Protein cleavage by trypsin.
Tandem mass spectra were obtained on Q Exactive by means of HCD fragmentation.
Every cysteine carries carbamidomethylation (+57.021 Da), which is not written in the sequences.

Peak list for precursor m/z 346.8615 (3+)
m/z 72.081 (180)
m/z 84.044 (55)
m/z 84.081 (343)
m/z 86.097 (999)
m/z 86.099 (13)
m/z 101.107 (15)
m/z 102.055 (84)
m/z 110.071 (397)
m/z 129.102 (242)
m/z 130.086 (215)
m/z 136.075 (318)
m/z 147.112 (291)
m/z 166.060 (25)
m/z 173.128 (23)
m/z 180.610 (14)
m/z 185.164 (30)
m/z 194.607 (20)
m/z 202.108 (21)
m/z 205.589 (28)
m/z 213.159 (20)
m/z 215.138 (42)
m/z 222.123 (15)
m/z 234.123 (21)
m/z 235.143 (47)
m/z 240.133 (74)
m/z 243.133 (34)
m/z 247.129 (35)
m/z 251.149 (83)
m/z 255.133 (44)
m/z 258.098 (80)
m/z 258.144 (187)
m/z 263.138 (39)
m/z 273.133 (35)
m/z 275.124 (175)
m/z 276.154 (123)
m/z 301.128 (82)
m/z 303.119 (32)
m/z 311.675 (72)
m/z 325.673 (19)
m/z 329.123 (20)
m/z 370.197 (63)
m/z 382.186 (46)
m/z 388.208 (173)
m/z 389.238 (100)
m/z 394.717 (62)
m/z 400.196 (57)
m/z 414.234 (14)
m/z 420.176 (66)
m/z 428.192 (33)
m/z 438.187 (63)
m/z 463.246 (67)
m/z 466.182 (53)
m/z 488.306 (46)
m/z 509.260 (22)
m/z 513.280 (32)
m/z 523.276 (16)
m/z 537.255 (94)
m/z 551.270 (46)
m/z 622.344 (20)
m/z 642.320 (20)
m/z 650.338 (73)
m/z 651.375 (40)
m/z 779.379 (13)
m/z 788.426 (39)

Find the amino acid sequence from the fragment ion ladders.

The precursor is at m/z 346.8615, its charge is 3+, and its neutral mass is 1037.563 Da.

y series, C-terminal residue first, counted from water plus a proton (19.018):
y1 147.112: +128.094 = K
y2 276.154: +129.042 = E
y3 389.238: +113.084 = L/I
y4 488.306: +99.068 = V
y5 651.375: +163.069 = Y
y6 788.426: +137.051 = H
Last y ion to whole peptide (MH+): 250.14 = maybe H + L/I; order not shown

b-ion ladder, read starting at the N-terminus, from a single proton (1.007):
b2 251.149: +250.142 = maybe H + L/I; order not shown
b3 388.208: +137.059 = H
b4 551.270: +163.062 = Y
b5 650.338: +99.068 = V
What remains between the final b ion and the whole peptide (MH+, less water)? 370.22 = unidentified residues

What the steps support is [250.142 Da]HYVLEK; they leave the rest open. Each L may be isoleucine.

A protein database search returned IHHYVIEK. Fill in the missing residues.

IH accounts for the 250.142 gap (calc. 250.143).
Total: 1037.566 Da calculated, 1037.563 Da from the precursor.

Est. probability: 99%
Ions assigned: 147.112 [y1], 276.154 [y2], 389.238 [y3], 488.306 [y4], 651.375 [y5], 788.426 [y6], 394.717 [y6^2], 463.246 [y7^2], 251.149 [b2], 388.208 [b3], 194.607 [b3^2], 551.270 [b4], 650.338 [b5], 325.673 [b5^2], 129.102 [y1-18], 130.086 [y1-17], 258.144 [y2-18], 370.197 [b3-18], 523.276 [a4], 622.344 [a5], 185.164 [internal-VI-28], 213.159 [internal-VI], 215.138 [internal-IE-28], 235.143 [internal-YV-28], 243.133 [internal-IE], 247.129 [internal-HH-28], 263.138 [internal-YV], 273.133 [internal-HY-28], 275.124 [internal-HH], 301.128 [internal-HY], 400.196 [internal-HYV], 438.187 [internal-HHY], 513.280 [internal-HYVI], 537.255 [internal-HHYV], 72.081 [Imm-V], 84.044 [Imm-E-18], 84.081 [Imm-K-17], 86.097 [Imm-L/I], 101.107 [Imm-K], 102.055 [Imm-E], 110.071 [Imm-H], 136.075 [Imm-Y]